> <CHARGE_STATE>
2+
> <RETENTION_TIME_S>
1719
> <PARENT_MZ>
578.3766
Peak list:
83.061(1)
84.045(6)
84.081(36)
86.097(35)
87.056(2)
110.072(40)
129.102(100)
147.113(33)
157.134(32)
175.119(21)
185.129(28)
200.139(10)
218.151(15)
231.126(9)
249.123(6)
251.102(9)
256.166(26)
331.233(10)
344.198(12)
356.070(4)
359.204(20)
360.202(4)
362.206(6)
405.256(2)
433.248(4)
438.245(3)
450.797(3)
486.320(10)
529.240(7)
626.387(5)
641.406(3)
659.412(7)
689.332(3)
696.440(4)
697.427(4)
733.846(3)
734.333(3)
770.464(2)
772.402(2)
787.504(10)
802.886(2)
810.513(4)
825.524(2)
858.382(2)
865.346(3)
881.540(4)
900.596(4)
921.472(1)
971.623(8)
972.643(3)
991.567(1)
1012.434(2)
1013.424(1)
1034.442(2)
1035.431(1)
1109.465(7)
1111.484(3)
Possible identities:
* ALALKEALAKK - 99%
Modified residues: none | Monoisotopic mass: 1154.7387 Da | Precursor mass error: -0.0 ppm | Bonds covered: 9 of 10 | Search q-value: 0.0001 | Observed mass: 1154.739 Da
Interpreted peaks:
147.11	y1
659.41	y6
787.50	y7
900.60	y8
450.80	y8 2+
971.62	y9
486.32	y9 2+
185.13	b2
256.17	b3
626.39	b6
697.43	b7
810.51	b8
881.54	b9
129.10	y1-H2O
641.41	y6-H2O
157.13	a2
84.05	E-H2O immonium
84.08	K-NH3 immonium
86.10	L/I immonium

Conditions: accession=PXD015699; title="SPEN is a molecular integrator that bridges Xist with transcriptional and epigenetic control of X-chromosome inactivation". Organism(s): Mus musculus. The sample: material: nuclear extract; extract: GFP-trap immunoprecipitate. Enzyme used for proteolysis: trypsin. Measured on Q Exactive HF-X (HCD).